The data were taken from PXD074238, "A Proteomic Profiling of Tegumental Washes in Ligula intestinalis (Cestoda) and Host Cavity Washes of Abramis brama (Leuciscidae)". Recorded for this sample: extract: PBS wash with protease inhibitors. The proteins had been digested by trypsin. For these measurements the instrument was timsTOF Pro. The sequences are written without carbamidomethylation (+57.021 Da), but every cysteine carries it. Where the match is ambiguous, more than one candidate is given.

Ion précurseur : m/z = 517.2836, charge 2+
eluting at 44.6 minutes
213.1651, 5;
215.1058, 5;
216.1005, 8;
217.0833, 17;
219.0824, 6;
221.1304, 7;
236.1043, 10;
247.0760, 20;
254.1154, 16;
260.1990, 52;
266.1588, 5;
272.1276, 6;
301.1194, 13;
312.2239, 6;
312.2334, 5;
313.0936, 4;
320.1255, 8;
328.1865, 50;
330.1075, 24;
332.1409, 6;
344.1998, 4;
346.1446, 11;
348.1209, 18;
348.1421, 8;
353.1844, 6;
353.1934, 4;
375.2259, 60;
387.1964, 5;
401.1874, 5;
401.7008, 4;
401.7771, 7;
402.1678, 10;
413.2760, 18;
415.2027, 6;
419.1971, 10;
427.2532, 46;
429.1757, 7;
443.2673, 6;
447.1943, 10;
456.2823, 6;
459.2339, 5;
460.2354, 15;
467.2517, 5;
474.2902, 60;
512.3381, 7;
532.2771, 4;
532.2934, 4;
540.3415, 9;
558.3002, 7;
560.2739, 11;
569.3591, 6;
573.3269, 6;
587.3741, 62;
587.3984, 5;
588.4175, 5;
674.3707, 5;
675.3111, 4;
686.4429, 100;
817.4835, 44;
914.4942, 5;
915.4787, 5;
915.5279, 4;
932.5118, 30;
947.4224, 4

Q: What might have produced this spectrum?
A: TN(+0.98)MVIVDIK (0.99)

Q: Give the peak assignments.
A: 260.1990 = y2 | 375.2259 = y3 | 474.2902 = y4 | 587.3741 = y5 | 686.4429 = y6 | 817.4835 = y7 | 932.5118 = y8 | 217.0833 = b2 | 348.1209 = b3 | 447.1943 = b4 | 560.2739 = b5 | 456.2823 = y4-H2O | 569.3591 = y5-H2O | 914.4942 = y8-H2O | 915.4787 = y8-NH3 | 330.1075 = b3-H2O | 429.1757 = b4-H2O | 320.1255 = a3 | 419.1971 = a4 | 532.2771 = a5 | 247.0760 = int N(+0.98)M | 328.1865 = int IVD | 344.1998 = int MVI | 346.1446 = int N(+0.98)MV | 427.2532 = int VIVD | 443.2673 = int MVIV

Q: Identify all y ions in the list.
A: y2, y3, y4, y5, y6, y7 and y8.

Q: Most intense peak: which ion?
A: That's y6 at m/z 686.4429, in other words the last 6 residues (VIVDIK), charge 1+.

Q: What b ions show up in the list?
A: b2, b3, b4 and b5.